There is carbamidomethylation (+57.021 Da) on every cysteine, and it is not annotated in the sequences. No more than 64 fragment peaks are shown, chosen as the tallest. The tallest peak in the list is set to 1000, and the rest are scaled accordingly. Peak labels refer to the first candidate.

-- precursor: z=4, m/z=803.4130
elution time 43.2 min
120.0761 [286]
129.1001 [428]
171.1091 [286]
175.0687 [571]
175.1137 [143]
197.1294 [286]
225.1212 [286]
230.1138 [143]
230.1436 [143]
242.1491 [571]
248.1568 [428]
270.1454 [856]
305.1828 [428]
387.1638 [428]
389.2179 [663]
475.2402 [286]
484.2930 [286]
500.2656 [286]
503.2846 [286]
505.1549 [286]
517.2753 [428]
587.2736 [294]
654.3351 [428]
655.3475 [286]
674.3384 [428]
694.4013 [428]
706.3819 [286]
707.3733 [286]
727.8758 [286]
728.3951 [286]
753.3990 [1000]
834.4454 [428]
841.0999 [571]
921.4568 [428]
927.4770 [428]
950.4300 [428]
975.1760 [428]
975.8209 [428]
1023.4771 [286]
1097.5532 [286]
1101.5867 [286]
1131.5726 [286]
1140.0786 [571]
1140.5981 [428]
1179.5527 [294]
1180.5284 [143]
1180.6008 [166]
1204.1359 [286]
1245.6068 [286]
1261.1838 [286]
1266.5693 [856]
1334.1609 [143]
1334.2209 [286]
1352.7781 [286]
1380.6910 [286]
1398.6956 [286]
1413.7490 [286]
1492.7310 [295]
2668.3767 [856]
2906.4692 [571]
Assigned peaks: 129.1001 y1-H2O, 175.0687 b2, 248.1568 y2, 270.1454 b3-H2O, 389.2179 int QFL, 475.2402 y8^2+, 517.2753 int IQQF, 834.4454 y7, 975.1760 y25^3+, 1131.5726 b20^2+, 1140.0786 y20^2+, 1179.5527 y10, 1180.6008 b21-NH3^2+, 1266.5693 y11, 1334.1609 y23^2+, 1492.7310 y13, 2906.4692 y25-NH3
Peptide call: SSIQQFLQSTIDKLELLSDDDKSELETK (90%)
Elemental formula: C138H228N34O53
Monoisotopic mass: 3209.6191 Da
Intensity explained: 34%
Bonds covered: 10 of 27
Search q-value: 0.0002
Neutral mass: 3209.623 Da

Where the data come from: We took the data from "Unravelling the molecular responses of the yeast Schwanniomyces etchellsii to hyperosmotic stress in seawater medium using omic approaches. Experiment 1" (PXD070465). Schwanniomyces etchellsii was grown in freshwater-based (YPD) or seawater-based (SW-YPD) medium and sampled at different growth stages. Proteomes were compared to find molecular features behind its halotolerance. Cells lysed, protein cleaned on 1D SDS-PAGE gel, trypsin digestion; nanoLC C18, 45 min gradient, TripleTOF 6600plus in SWATH mode, spectral library from gel slices. Conditions of this sample: organism: Schwanniomyces etchellsii; strain: CECT 11406; material: yeast cells. Digestion enzyme: trypsin. The measurements were made on TripleTOF 6600+.